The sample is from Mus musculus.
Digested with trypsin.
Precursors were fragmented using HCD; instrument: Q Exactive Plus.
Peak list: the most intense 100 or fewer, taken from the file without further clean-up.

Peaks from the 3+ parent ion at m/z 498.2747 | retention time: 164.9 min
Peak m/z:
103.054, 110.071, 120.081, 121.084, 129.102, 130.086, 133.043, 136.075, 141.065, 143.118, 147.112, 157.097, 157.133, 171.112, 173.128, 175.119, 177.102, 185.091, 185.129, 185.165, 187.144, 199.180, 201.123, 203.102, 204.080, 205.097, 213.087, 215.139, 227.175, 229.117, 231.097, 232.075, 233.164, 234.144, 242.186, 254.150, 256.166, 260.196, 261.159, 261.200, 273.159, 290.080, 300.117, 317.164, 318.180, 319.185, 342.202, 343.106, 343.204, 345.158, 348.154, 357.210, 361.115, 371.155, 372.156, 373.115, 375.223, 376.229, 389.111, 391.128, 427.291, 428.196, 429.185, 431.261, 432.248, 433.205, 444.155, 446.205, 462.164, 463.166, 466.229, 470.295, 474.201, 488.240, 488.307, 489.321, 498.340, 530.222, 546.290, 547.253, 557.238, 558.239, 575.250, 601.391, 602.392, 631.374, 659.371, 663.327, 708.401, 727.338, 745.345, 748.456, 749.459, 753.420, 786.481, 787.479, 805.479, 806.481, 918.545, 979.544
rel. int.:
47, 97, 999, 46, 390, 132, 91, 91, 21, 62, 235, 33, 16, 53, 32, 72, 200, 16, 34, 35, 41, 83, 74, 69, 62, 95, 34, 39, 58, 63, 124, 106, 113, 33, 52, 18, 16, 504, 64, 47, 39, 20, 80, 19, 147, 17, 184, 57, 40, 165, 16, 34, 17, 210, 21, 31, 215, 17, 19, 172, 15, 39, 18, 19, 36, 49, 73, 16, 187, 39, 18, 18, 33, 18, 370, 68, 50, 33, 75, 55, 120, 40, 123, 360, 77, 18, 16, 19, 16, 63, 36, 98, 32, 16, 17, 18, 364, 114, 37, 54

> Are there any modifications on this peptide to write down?
Yes, the following: carbamidomethylation on C3.

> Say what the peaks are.
147.112 (y1 +K); 260.196 (y2 +L); 375.223 (y3 +D); 488.307 (y4 +L); 601.391 (y5 +L); 748.456 (y6 +F); 805.479 (y7 +G); 231.097 (b2 +TE); 391.128 (b3 +C(+57.02)); 462.164 (b4 +A); 575.250 (b5 +L); 129.102 (y1-H2O); 130.086 (y1-NH3); 242.186 (y2-H2O); 357.210 (y3-H2O); 470.295 (y4-H2O); 213.087 (b2-H2O); 373.115 (b3-H2O); 444.155 (b4-H2O); 557.238 (b5-H2O); 727.338 (b7-H2O); 203.102 (a2); 547.253 (a5); 143.118 (internal LG-CO); 157.133 (internal AL-CO); 171.112 (internal LG); 177.102 (internal GF-CO); 185.129 (internal AL); 199.180 (internal LL-CO); 201.123 (internal LD-CO); 204.080 (internal C(+57.02)A-CO); 205.097 (internal GF); 227.175 (internal LL); 229.117 (internal LD); 232.075 (internal C(+57.02)A); 233.164 (internal FL-CO); 261.159 (internal FL); 290.080 (internal EC(+57.02)); 318.180 (internal LGF); 342.202 (internal LLD); 343.106 (internal EC(+57.02)A-H2O); 345.158 (internal C(+57.02)AL); 361.115 (internal EC(+57.02)A); 431.261 (internal LLGF); 474.201 (internal EC(+57.02)AL); 120.081 (imm F); 133.043 (imm C(cam)); 121.084 (imm F isotope); 261.200 (y2 isotope); 319.185 (internal LGF isotope); 343.204 (internal LLD isotope); 376.229 (y3 isotope); 463.166 (b4 isotope); 558.239 (b5-H2O isotope); 602.392 (y5 isotope); 749.459 (y6 isotope); 806.481 (y7 isotope)

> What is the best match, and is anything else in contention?
* TEC(+57.02)ALLGFLLDLK - high

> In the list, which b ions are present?
b2, b3, b4 and b5.